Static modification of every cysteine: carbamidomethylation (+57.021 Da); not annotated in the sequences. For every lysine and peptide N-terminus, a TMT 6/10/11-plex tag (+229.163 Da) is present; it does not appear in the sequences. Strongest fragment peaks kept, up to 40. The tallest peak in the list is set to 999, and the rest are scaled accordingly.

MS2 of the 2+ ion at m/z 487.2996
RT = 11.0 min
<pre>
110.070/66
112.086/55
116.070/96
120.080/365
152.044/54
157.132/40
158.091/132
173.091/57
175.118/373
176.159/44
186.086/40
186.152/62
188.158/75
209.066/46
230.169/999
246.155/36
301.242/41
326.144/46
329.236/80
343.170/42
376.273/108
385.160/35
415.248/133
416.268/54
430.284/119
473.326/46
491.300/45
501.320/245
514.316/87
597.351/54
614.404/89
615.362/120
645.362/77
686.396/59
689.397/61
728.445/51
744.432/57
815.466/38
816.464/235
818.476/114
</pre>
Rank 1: VTAINAR - confident
Mods: only the fixed ones | Calculated monoisotopic mass: 972.5919 Da | Share of listed intensity explained: 52% | Backbone bonds with an ion: 6 of 6 | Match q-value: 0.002 | Observed mass: 972.585 Da | Stretches of unproven order: none
Assigned peaks:
ion	m/z
imm(R-NH3)	112.086
y1-NH3	158.091
y1	175.118
whole tag	230.169
y2	246.155
a1	301.242
b1	329.236
y3-NH3	343.170
b2	430.284
a3	473.326
b3	501.320
b4	614.404
y6	645.362
b5	728.445

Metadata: They suggest casein labelled with tandem mass tags (TMT) and measured in four runs, possibly as a method or standard test. Digestion: trypsin. Precursor fragmentation: HCD.